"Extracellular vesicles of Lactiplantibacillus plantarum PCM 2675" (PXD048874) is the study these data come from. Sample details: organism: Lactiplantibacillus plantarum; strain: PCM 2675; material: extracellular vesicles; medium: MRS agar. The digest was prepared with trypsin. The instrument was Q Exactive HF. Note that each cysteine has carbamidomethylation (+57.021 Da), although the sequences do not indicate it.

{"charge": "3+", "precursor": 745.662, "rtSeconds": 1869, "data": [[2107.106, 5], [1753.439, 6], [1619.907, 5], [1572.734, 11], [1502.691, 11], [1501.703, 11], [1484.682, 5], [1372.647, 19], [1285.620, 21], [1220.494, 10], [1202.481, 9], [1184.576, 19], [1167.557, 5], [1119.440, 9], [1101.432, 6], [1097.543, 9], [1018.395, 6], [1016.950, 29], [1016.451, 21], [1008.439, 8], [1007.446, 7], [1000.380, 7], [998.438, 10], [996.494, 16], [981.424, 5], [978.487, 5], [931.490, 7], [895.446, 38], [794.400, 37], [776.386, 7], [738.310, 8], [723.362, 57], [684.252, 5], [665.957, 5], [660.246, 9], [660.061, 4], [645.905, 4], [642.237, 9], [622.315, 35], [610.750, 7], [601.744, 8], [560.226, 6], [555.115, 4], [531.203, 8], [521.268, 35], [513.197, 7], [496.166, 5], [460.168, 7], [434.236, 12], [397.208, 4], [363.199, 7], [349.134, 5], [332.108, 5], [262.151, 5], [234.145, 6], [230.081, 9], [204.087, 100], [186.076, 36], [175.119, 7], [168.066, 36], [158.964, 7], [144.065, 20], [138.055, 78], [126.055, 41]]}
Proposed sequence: TDDQAESTSTTTATTSATSR + O-linked sugar of composition HexNAc1 (+203.079 Da) (site open)
Reliability: very likely, 90%
Peak identities: HexNAc (204.087), HexNAc fragment (138.055), y7 (723.362), y9 (895.446), y8 (794.400), HexNAc-H2O (186.076), HexNAc-2H2O (168.066), y6 (622.315), y5 (521.268), Y0^2 M+1 (1016.950), Y0^2 (1016.451), y13 (1285.620), HexNAc fragment (144.065), y14 (1372.647), y12 (1184.576), y10 (996.494), y4 (434.236), y16 (1572.734), y15 (1501.703), b12-H2O (1220.494), y11 (1097.543), b11-H2O (1119.440), b6 (660.246), b6-H2O (642.237), b5 (531.203), b5-H2O (513.197), y3 (363.199), y1 (175.119), y8-H2O (776.386), b4 (460.168), b10-H2O (1018.395), b3 (332.108), y12-NH3 (1167.557), y15-NH3 (1484.682), y2 (262.151), y10-H2O (978.487)